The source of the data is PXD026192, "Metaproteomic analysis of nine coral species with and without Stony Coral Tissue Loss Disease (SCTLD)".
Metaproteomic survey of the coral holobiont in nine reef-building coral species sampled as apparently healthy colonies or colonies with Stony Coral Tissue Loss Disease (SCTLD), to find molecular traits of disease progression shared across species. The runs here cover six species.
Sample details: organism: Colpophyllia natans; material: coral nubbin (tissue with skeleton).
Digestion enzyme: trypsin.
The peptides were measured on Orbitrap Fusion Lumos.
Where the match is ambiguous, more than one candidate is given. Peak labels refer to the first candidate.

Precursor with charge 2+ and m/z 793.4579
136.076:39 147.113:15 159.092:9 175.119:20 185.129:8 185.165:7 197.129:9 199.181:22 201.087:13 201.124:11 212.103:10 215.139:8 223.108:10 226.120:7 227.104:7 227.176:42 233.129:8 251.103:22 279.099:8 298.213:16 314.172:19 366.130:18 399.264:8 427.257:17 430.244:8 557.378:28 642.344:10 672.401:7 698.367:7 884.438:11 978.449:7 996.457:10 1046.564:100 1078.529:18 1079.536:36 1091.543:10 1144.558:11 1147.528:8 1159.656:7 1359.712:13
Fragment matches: 136.076: imm. Y, 175.119: y1, 185.129: internal LA, 199.181: a2, 201.087: internal AE, 212.103: internal PN, 227.176: b2, 251.103: internal YD-CO, 279.099: internal YD, 298.213: b3, 314.172: internal LAE, 427.257: b4, 557.378: y5, 672.401: y6, 1046.564: y9, 1159.656: y10
ID: LLAEIPNYDGLIVR (confidence 99%)
Mods: none; Mass error: +8.6 ppm; Matched intensity: 59%; Bonds covered: 7 of 13; Observed mass: 1584.901 Da; Specificity: one end was not made by the enzyme; Order not shown by the fragments: P6-Y8, G10-V13